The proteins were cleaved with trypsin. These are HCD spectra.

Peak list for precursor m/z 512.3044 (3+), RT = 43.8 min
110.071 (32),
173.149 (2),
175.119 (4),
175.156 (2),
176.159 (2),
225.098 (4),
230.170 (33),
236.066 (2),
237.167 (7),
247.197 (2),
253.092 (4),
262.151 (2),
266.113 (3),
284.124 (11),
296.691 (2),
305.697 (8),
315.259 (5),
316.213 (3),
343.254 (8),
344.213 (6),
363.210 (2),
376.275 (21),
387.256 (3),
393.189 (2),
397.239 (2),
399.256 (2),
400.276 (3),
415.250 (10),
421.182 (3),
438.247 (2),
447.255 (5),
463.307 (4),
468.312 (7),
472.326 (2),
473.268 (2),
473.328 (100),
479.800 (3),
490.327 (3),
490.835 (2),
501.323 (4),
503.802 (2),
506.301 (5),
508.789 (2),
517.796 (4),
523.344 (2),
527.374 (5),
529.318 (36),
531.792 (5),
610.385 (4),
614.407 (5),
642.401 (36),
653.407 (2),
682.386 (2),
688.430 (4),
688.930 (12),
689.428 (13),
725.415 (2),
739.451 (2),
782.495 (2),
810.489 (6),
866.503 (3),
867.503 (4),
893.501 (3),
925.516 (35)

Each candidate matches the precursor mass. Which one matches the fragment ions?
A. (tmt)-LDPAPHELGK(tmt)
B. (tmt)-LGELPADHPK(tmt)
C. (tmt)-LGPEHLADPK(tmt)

Answer: B

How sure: 99%
Peaks accounted for:
376.28,y1
473.33,y2
237.17,y2^2+
610.39,y3
305.70,y3^2+
725.42,y4
363.21,y4^2+
893.50,y6
447.26,y6^2+
503.80,y7^2+
343.25,b1
400.28,b2
529.32,b3
642.40,b4
739.45,b5
810.49,b6
925.52,b7
531.79,b8^2+
438.25,y6-H2O^2+
315.26,a1
501.32,a3
614.41,a4
782.50,a6
506.30,parent-H2O^3+
225.10,DH-CO internal
253.09,DH internal
284.12,PAD internal
421.18,PADH internal
110.07,imm H
230.17,whole tag